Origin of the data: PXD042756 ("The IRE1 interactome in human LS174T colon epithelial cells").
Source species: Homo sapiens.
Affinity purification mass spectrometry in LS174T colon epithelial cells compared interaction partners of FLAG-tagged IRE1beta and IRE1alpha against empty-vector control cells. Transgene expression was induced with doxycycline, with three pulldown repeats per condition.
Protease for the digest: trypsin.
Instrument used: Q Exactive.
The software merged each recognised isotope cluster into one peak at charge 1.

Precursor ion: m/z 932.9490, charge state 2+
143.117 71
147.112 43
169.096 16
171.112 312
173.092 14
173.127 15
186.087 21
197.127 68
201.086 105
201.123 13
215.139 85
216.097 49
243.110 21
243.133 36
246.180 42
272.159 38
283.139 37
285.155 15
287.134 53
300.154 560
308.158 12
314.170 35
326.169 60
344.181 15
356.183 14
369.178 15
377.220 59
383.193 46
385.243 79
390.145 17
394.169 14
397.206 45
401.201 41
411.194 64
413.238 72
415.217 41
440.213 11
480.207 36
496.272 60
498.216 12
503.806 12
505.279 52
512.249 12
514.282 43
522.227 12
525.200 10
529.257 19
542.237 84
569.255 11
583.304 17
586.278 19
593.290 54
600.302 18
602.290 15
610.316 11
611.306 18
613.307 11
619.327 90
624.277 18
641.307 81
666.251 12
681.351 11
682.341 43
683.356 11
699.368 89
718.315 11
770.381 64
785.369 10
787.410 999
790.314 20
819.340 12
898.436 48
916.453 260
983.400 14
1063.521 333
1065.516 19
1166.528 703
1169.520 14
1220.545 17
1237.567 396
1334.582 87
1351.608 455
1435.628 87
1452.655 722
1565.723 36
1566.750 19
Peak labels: y1 (147.112), y2 (246.180), y3 (377.220), y4 (505.279), y5 (619.327), y7 (787.410), y8 (916.453), y9 (1063.521), y10 (1166.528), y11 (1237.567), y12 (1351.608), y13 (1452.655), b2 (171.112), b3 (300.154), b4 (413.238), b5 (514.282), b7 (699.368), y5-NH3 (602.290), y7-NH3 (770.381), y8-H2O (898.436), y11-NH3 (1220.545), y12-NH3 (1334.582), y13-NH3 (1435.628), y13-NH3++ (718.315), b5-H2O (496.272), b6-H2O (610.316), b6-NH3 (611.306), b7-H2O (681.351), b7-NH3 (682.341), a2 (143.117), a3 (272.159), a4 (385.243), internal PA (169.096), internal AE-CO (173.092), internal NA (186.087), internal IT-H2O (197.127), internal AE (201.086), internal IT (215.139), internal TN (216.097), internal NQ (243.110), internal EI (243.133), internal PAN (283.139), internal TNA (287.134), internal AEI (314.170), internal EIT-H2O (326.169), internal EIT (344.181), internal TNAC (390.145), internal PANQ (411.194), internal AEIT (415.217), internal PANQM (542.237), internal PANQMV (641.307)
What it could be: {"VAEITNACFEPANQMVK": "very strong, 99%"}
Formula: C80H129N21O26S2
Error: -1.3 ppm
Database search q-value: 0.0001
Stretches of unproven order: V1-A2, P11-A12